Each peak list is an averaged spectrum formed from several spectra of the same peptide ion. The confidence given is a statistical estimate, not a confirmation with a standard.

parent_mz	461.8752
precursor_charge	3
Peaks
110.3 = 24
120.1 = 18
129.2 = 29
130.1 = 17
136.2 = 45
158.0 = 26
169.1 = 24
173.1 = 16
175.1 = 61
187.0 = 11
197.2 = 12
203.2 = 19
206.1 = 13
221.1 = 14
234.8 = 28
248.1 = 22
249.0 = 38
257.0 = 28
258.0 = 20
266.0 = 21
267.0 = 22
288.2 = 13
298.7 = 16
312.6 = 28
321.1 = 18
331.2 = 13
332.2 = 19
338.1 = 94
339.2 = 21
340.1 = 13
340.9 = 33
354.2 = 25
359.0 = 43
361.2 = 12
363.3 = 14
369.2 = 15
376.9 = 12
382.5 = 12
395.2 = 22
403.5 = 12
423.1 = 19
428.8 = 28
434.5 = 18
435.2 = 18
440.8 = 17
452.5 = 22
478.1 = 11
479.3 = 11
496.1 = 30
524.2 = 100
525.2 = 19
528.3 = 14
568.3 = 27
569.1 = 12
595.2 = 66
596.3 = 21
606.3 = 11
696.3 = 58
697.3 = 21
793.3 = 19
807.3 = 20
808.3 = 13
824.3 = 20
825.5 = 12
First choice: M(+15.99)FQHQTAGEYR (99%)
Modified residues: oxidation on M1 | Theoretical neutral mass: 1382.6037 Da | Intensity explained: 40% | Backbone bonds with an ion: 7 of 10 | Protein match: Protein PLASTID TRANSCRIPTIONALLY ACTIVE 12, chloroplastic (PTAC12, B4FZ81) | Species: Zea mays | Residues the ladder does not order: M1-Q3, G8-E9
Ion assignments:
136.2  immonium Y
158.0  y1-NH3
175.1  y1
267.0  a2
321.1  y2-NH3 or y8 3+
338.1  y2
395.2  b6 2+ or a3
423.1  b3
524.2  y4
525.2  y4 iso1
595.2  y5
596.3  y5 iso1
696.3  y6
697.3  y6 iso1
824.3  y7
825.5  y7 iso1

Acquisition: The sample material stems from Zea mays. Spectra were acquired by HCD fragmentation. Fragments were measured at unit resolution, so match them within 0.5 m/z.